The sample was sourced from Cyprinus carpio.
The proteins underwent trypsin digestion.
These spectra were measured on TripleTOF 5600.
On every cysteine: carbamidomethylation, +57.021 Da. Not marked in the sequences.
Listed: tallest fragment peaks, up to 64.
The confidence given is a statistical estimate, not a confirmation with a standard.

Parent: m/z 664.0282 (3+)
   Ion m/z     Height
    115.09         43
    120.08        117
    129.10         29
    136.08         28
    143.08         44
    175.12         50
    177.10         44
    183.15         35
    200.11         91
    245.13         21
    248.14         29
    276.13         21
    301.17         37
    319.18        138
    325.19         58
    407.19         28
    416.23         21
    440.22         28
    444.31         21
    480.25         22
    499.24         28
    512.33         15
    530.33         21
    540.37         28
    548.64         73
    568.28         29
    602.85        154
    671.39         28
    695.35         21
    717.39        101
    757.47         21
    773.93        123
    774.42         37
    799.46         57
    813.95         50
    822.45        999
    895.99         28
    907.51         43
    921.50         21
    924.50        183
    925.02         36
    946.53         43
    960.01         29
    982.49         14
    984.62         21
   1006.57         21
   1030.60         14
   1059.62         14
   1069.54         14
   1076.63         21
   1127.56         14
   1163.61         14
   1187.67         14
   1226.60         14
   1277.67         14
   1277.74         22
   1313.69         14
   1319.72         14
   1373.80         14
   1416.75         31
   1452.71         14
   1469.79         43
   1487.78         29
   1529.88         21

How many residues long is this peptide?
17 amino acid residues.

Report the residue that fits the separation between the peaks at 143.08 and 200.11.
The gap is 57.03, which matches glycine (G), residue mass 57.02.

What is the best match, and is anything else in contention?
1. AAGFPLNDQLFQMIIRR	0.99

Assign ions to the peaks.
y1 (175.12), y3 (444.31), y8 (1076.63), y9(2+) (602.85), y10 (1319.72), y11(2+) (717.39), y12(2+) (773.93), y13(2+) (822.45), y14(2+) (895.99), y15(2+) (924.50), y16(2+) (960.01), b2 (143.08), b3 (200.11), y4-NH3 (540.37), y5-NH3 (671.39), y6-NH3 (799.46), y7-NH3 (946.53), y8-NH3 (1059.62), y9-NH3 (1187.67), y11-NH3 (1416.75), y13-NH3(2+) (813.95), a2 (115.09), int(FP) (245.13), int(FQ-CO) (248.14), int(FQ) (276.13), immonium F (120.08)

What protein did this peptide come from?
Calpain, small subunit 1 a (A0A8C1PSR4), residues 164 to 180; it is shared, with other genes numbering 3.

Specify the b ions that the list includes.
b2 and b3.

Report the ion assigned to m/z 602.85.
The identity of the m/z 602.85 peak is y9(2+): the last 9 residues (QLFQMIIRR), charge 2+.